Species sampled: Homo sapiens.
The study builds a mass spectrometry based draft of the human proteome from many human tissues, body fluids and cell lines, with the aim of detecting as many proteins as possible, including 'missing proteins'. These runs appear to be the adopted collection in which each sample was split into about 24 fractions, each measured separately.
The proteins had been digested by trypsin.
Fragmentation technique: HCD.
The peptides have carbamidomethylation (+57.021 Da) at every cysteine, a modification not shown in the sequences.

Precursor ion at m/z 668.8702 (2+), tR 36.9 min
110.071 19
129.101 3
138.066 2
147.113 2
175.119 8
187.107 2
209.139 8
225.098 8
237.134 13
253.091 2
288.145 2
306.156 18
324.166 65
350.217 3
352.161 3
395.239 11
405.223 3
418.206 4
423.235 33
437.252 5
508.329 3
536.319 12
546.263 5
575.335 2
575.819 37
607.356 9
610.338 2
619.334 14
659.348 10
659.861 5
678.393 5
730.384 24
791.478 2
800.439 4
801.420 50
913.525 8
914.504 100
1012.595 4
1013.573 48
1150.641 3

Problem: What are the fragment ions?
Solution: 175.119 is y(1) +R, 418.206 is y(4) +AGN[Deamidated], 546.263 is y(5) +Q, 659.348 is y(6) +L, 730.384 is y(7) +A, 801.420 is y(8) +A, 914.504 is y(9) +L, 1013.573 is y(10) +V, 1150.641 is y(11) +H, 575.819 is y(11)++, 619.334 is y(12)++ +S, 187.107 is b(2) +VS, 324.166 is b(3) +H, 423.235 is b(4) +V, 536.319 is b(5) +L, 607.356 is b(6) +A, 678.393 is b(7) +A, 791.478 is b(8) +L, 306.156 is b(3)-H2O, 405.223 is b(4)-H2O, 395.239 is a(4), 659.861 is parent-H2O++, 209.139 is internal HV-CO, 225.098 is internal SH, 237.134 is internal HV, 350.217 is internal HVL, 437.252 is internal SHVL, 110.071 is Imm-H

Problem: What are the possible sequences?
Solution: {"VSHVLAALQAGN[Deamidated]R": "high, 95%"}